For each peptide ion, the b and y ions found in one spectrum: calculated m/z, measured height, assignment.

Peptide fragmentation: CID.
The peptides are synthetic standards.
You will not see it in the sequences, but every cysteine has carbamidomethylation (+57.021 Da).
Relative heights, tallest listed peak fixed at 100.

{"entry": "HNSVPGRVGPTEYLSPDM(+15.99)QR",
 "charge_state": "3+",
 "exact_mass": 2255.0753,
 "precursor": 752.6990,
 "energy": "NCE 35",
 "data": [[252.109, 13, "b2"], [268.135, 1, "b5^2"], [283.124, 1, "y4^2"], [296.646, 1, "b6^2"], [303.178, 4, "y2"], [331.650, 1, "y5^2"], [339.141, 3, "b3"], [374.696, 3, "b7^2"], [375.166, 3, "y6^2"], [424.230, 1, "b8^2"], [431.708, 1, "y7^2"], [438.210, 8, "b4"], [450.213, 12, "y3"], [501.267, 2, "b10^2"], [513.240, 1, "y8^2"], [535.262, 1, "b5"], [565.240, 3, "y4"], [577.761, 1, "y9^2"], [592.284, 1, "b6"], [616.313, 8, "b12^2"], [628.285, 1, "y10^2"], [662.293, 11, "y5"], [676.811, 3, "y11^2"], [697.844, 5, "b13^2"], [705.322, 2, "y12^2"], [748.385, 1, "b7"], [749.325, 1, "y6"], [797.902, 11, "b15^2"], [832.907, 1, "y14^2"], [846.429, 1, "b16^2"], [847.453, 1, "b8"], [861.417, 2, "y15^2"], [862.409, 4, "y7"], [903.942, 15, "b17^2"], [909.944, 95, "y16^2"], [959.478, 24, "y17^2"], [977.460, 1, "b18^2"], [1001.528, 2, "b10"], [1002.994, 100, "y18^2"], [1025.472, 4, "y8"], [1041.489, 1, "b19^2"], [1060.016, 79, "y19^2"], [1102.575, 1, "b11"], [1154.515, 1, "y9"], [1231.618, 1, "b12"], [1255.562, 1, "y10"], [1352.615, 1, "y11"], [1394.681, 1, "b13"], [1409.637, 1, "y12"], [1507.765, 1, "b14"], [1508.705, 1, "y13"], [1594.797, 1, "b15"]]}

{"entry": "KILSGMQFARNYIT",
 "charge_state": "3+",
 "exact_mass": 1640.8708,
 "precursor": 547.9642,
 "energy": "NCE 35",
 "data": [[178.139, 1, "b3^2"], [233.150, 1, "y2"], [242.186, 1, "b2"], [250.166, 1, "b5^2"], [315.686, 1, "b6^2"], [333.682, 1, "y5^2"], [355.270, 1, "b3"], [369.201, 1, "y6^2"], [379.715, 1, "b7^2"], [396.213, 1, "y3"], [442.302, 1, "b4"], [442.735, 1, "y7^2"], [453.249, 1, "b8^2"], [488.768, 2, "b9^2"], [499.324, 5, "b5"], [510.256, 1, "y4"], [566.818, 1, "b10^2"], [572.284, 1, "y9^2"], [600.795, 1, "y10^2"], [623.840, 2, "b11^2"], [630.364, 1, "b6"], [644.311, 1, "y11^2"], [666.357, 1, "y5"], [700.853, 1, "y12^2"], [705.372, 32, "b12^2"], [737.394, 1, "y6"], [757.395, 1, "y13^2"], [758.423, 1, "b7"], [761.914, 100, "b13^2"], [884.462, 1, "y7"], [905.491, 1, "b8"], [976.528, 1, "b9"], [1012.521, 1, "y8"], [1246.672, 1, "b11"]]}

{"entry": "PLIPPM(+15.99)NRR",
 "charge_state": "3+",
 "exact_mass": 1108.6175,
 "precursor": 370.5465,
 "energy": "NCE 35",
 "data": [[166.114, 1, "y2^2"], [175.119, 2, "y1"], [211.144, 29, "b2"], [223.135, 1, "y3^2"], [296.653, 1, "y4^2"], [324.228, 8, "b3"], [345.179, 2, "y5^2"], [393.706, 67, "y6^2"], [421.281, 1, "b4"], [445.263, 1, "y3"], [450.248, 100, "y7^2"], [468.260, 1, "b8^2"], [506.790, 21, "y8^2"], [518.334, 1, "b5"], [592.298, 1, "y4"], [665.369, 1, "b6"], [689.351, 1, "y5"], [779.412, 1, "b7"], [786.404, 1, "y6"]]}

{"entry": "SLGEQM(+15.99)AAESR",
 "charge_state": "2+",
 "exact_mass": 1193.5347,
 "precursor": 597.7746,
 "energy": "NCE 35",
 "data": [[175.119, 1, "y1"], [201.123, 9, "b2"], [258.145, 5, "b3"], [262.151, 32, "y2"], [267.138, 1, "y5^2"], [387.187, 10, "b4"], [391.194, 35, "y3"], [404.685, 19, "y7^2"], [462.231, 34, "y4"], [469.206, 4, "y8^2"], [497.717, 100, "y9^2"], [515.246, 6, "b5"], [533.268, 38, "y5"], [554.259, 10, "y10^2"], [662.281, 8, "b6"], [680.303, 32, "y6"], [733.319, 11, "b7"], [804.356, 9, "b8"], [808.362, 45, "y7"], [933.398, 14, "b9"], [937.404, 7, "y8"], [994.426, 60, "y9"], [1020.430, 3, "b10"]]}

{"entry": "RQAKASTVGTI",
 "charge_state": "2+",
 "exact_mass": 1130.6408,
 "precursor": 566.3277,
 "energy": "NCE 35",
 "data": [[233.150, 12, "y2"], [278.172, 4, "b5^2"], [285.167, 8, "b2"], [290.171, 5, "y3"], [321.688, 8, "b6^2"], [356.204, 40, "b3"], [372.212, 13, "b7^2"], [389.239, 18, "y4"], [421.746, 37, "b8^2"], [424.248, 5, "y9^2"], [450.257, 21, "b9^2"], [484.299, 100, "b4"], [488.277, 23, "y10^2"], [490.287, 7, "y5"], [500.780, 88, "b10^2"], [555.336, 33, "b5"], [577.319, 2, "y6"], [642.368, 22, "b6"], [648.356, 19, "y7"], [743.416, 33, "b7"], [776.451, 13, "y8"], [842.484, 51, "b8"], [847.488, 10, "y9"], [899.506, 22, "b9"], [975.547, 17, "y10"], [1000.553, 1, "b10"]]}